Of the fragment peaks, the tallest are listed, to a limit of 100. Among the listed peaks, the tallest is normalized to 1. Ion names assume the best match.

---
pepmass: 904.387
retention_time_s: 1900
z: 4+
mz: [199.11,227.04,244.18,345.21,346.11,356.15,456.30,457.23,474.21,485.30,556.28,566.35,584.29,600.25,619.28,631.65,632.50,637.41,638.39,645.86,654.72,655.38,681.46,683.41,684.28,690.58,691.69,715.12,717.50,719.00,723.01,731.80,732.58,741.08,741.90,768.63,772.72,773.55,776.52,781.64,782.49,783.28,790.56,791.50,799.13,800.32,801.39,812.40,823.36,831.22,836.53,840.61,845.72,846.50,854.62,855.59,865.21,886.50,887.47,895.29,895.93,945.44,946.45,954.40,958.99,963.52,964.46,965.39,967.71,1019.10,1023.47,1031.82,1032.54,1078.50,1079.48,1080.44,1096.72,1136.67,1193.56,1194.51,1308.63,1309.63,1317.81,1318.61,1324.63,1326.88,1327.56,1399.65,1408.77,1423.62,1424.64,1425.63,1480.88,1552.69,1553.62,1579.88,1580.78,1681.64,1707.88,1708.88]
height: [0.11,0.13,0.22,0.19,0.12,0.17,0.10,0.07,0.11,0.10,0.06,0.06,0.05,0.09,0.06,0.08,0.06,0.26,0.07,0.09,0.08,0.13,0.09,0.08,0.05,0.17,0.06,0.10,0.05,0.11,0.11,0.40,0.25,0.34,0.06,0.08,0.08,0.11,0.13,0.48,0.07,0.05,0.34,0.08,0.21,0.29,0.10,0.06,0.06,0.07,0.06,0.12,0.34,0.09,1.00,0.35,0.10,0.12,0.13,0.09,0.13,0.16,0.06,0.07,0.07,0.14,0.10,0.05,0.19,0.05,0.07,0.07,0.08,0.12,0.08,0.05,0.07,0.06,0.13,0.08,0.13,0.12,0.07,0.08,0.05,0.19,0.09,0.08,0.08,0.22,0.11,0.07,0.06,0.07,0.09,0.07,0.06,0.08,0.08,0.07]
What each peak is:
mz,ion
244.18,y2
345.21,y3
456.30,y4-H2O
474.21,y4
566.35,b5-H2O
584.29,b5
619.28,y5-H2O
637.41,y5
638.39,y5 13C
654.72,y10^2 or b12^2
683.41,b6
690.58,b13^2
731.80,b20^3 or b14-H2O^2
741.08,b14^2
781.64,b15-H2O^2
790.56,b15^2
800.32,y6
801.39,y6 13C
812.40,b7
854.62,b16^2
945.44,y7-H2O or y15-H2O^2
954.40,y15^2
963.52,y7
964.46,y7 13C
967.71,b18^2
1078.50,y8
1079.48,y8 13C
1096.72,b20^2
1193.56,y9
1194.51,y9 13C
1308.63,y10 or b12
1326.88,b24^2
1423.62,y11
1424.64,y11 13C
1552.69,y12
1579.88,b15
1580.78,b15 13C
1681.64,y13
1707.88,b16
1708.88,b16 13C
Peptide: EGLFHVENTGSHATVQPEEEDDDDYYYETPK
Est. probability: 99%
Alternatives: none
Modified residues: none; Chemical formula: C157H220N38O61; Monoisotopic mass: 3613.5281 Da; Share of listed intensity explained: 53%; Backbone bonds with an ion: 18 of 30

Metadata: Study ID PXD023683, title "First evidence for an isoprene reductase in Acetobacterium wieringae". Sample conditions: organism: enrichment culture (Acetobacterium wieringae and Comamonas sp.); material: cells; medium: H2/bicarbonate minimal medium; treatment: no isoprene; time: 10 days. Proteins were subjected to digestion with trypsin. Recorded with HCD fragmentation (instrument: Orbitrap Fusion Lumos). Low-resolution MS/MS; allow 0.5 m/z on fragment masses.